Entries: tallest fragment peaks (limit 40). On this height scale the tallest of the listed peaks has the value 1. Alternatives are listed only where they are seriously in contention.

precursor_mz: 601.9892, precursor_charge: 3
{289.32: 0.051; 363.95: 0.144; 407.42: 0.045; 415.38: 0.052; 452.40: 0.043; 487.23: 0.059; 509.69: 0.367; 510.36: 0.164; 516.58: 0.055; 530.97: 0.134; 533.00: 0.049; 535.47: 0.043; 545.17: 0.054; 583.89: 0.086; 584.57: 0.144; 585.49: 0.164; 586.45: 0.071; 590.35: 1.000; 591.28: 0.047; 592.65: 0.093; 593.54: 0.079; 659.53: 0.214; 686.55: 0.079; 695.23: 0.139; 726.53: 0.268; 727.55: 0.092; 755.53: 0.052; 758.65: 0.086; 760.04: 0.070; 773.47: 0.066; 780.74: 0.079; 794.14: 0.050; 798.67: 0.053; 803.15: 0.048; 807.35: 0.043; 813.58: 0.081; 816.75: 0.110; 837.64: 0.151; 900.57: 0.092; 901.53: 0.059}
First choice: ATIEGLTSMSSPQLVAAK, 0.99
PTMs: none; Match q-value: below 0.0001; Observed mass: 1802.946 Da
Marked peaks: 289.32 is y3, 726.53 is y7, 363.95 is y7++, 813.58 is y8, 407.42 is y8++, 900.57 is y9, 516.58 is y10++, 760.04 is y15++, 816.75 is y16++, 415.38 is b4, 585.49 is b6, 773.47 is b8, 758.65 is b15++, 794.14 is b16++, 755.53 is b8-H2O, 530.97 is b11-H2O++, 586.45 is b6 iso1, 727.55 is y7 iso1, 901.53 is y9 iso1

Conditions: Species in the dataset: Bathymodiolus thermophilus and Bathymodiolus azoricus. Sample conditions: material: gill tissue. The digestion used trypsin. Low-resolution MS/MS; allow 0.5 m/z on fragment masses.